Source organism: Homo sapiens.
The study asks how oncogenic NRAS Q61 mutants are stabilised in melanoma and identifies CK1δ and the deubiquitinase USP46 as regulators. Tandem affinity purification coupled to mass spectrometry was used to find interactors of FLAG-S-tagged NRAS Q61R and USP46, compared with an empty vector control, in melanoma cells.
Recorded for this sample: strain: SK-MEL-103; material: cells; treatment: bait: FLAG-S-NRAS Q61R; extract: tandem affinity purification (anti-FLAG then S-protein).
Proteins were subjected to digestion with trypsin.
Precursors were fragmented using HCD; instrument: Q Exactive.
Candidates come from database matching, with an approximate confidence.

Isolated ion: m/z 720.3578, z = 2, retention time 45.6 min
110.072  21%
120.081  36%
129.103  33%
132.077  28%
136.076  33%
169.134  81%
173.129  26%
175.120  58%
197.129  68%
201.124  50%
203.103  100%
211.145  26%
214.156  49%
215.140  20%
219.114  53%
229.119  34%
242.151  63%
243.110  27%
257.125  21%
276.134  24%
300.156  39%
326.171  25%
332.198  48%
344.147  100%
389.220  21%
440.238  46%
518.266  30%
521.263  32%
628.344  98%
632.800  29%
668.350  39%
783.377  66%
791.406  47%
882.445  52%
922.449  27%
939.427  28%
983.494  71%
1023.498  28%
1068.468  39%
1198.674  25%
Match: LDDLTVDLDHQR
Chance of being right: 90%
Modified residues: none; Calculated monoisotopic mass: 1438.7052 Da; Cleavages seen: 8 of 11; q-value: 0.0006; Observed mass: 1438.701 Da; Peptide ends: one end was not made by the enzyme
Fragment assignments: 110.072 [Imm-H], 175.120 [y1], 201.124 [a2], 229.119 [b2], 344.147 [b3], 440.238 [y3], 668.350 [y5], 783.377 [y6], 882.445 [y7], 983.494 [y8]